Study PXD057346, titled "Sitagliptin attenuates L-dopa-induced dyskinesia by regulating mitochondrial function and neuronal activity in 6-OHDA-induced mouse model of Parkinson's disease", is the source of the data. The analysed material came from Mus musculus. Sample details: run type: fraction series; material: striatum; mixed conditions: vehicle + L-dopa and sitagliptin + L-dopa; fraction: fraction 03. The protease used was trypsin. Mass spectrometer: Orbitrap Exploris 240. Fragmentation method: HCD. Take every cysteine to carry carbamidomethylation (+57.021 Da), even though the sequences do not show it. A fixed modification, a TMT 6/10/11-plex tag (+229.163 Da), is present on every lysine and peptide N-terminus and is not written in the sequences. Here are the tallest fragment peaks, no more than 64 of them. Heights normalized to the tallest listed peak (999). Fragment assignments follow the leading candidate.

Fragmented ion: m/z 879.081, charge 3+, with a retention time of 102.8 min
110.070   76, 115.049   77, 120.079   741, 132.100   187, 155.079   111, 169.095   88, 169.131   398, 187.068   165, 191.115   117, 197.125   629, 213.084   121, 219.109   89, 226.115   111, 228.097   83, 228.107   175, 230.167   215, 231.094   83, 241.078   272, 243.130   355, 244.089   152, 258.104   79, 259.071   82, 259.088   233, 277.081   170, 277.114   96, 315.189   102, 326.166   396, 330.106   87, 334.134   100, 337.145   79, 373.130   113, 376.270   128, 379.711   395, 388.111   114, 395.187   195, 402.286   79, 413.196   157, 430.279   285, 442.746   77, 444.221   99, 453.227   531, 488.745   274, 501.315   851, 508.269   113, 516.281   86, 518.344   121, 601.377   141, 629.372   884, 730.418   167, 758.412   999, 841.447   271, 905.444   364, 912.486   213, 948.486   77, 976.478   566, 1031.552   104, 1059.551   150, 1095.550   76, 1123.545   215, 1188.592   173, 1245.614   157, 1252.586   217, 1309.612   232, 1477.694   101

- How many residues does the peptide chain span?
  Its length is 23 residues.

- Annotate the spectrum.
  132.10 = y1 | 430.28 = b2 | 501.32 = b3 | 629.37 = b4 | 758.41 = b5 | 905.44 = b6 | 976.48 = b7 | 1123.55 = b8 | 1252.59 = b9 | 1309.61 = b10 | 1477.69 = b12 | 243.13 = y2-H2O | 841.45 = b6-CH4SO | 912.49 = b7-CH4SO | 1059.55 = b8-CH4SO | 1188.59 = b9-CH4SO | 1245.61 = b10-CH4SO | 402.29 = a2 | 601.38 = a4 | 730.42 = a5 | 948.49 = a7 | 1095.55 = a8 | 115.05 = GG internal | 155.08 = GP internal | 169.10 = PA internal | 169.13 = PV-CO internal | 187.07 = EG internal | 191.12 = AF-CO internal | 197.13 = PV internal | 219.11 = AF internal | 226.12 = GPA internal | 231.09 = EE-CO internal | 241.08 = EE-H2O internal | 244.09 = GGE internal | 258.10 = QE internal | 259.07 = EM[Oxidation]-H2O internal | 259.09 = EE internal | 277.08 = EM[Oxidation] internal | 277.11 = FE internal | 326.17 = PVE internal | 334.13 = FEG internal | 373.13 = GGEE internal | 413.20 = PVES internal | 120.08 = imm F | 230.17 = intact tag

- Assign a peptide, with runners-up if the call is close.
  SLAQEM[Oxidation]AFEGPAPVESLGGEEEI
Conf.: 0.99